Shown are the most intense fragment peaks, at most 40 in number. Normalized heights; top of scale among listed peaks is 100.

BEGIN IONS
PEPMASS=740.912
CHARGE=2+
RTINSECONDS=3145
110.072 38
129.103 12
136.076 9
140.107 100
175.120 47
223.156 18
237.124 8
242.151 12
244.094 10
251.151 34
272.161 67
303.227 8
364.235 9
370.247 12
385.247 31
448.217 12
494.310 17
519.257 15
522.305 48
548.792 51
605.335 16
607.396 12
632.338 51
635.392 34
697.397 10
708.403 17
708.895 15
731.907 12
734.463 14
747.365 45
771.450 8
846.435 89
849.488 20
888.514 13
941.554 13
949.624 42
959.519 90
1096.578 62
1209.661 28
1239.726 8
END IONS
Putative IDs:
- SK[+56.0262]LHLVDLAGSER: 0.45
- SK[+56.0262]IHLVDLAGSER: 0.45
The sequence fits with Ile and with Leu.
Observed mass: 1479.809 Da
What each peak is (best match):
110.072	imm H
175.120	y1
223.156	int(LH-28)
242.151	int(LAG)
251.151	int(LH)
272.161	b2
364.235	int(LHL)
385.247	b3
448.217	y4
494.310	a4
519.257	y5
522.305	b4
548.792	y10^2+
605.335	y11^2+
607.396	a5
632.338	y6
635.392	b5
697.397	y12^2+
731.907	parent-18^2+
734.463	b6
747.365	y7
846.435	y8
849.488	b7
959.519	y9
1096.578	y10
1209.661	y11

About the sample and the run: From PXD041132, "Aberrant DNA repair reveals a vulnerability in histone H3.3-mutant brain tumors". Sample organism: Homo sapiens. Conditions of this sample: strain: U2OS; material: cells (histone gel bands from total extract). Peptides were generated by digestion with trypsin. Spectra were recorded on Q Exactive HF using HCD fragmentation.